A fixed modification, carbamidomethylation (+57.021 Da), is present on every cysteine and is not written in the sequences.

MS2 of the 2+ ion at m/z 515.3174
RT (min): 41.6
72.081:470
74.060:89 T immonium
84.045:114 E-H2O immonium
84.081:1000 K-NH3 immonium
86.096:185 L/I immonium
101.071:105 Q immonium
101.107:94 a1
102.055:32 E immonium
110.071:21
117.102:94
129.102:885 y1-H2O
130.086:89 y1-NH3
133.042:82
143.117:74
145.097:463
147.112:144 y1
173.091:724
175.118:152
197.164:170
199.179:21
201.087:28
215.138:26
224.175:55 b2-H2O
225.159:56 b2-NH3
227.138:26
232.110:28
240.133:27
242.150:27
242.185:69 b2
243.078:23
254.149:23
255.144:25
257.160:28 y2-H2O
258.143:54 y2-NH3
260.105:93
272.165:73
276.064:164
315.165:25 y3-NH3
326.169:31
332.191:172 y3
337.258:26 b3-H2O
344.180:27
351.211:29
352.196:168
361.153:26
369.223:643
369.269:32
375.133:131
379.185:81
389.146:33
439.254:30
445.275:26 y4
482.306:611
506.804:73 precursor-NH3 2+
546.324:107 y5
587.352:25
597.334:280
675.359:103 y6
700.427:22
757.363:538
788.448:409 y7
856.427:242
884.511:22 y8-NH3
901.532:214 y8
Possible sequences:
- KLLETLGQK: very strong
Mods: none
Molecular formula: C46H84N12O14
Matched intensity: 42%
Bond coverage: 7 of 8
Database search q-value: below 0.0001
Source protein: UspA domain-containing protein (MEDL_9929, A0A8S3QIJ9)
Protein positions: 72-80
Neutral mass: 1028.620 Da
Further peaks fit a co-eluting peptide: TAVCDIPPR [z=2] - b2 173.091, y1 175.118, y3 369.223, y4 482.306, y5 597.334, y6 757.363, y7 856.427

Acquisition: The sample derives from Mytilus edulis. Cleaved with trypsin. For these measurements the instrument was Q Exactive.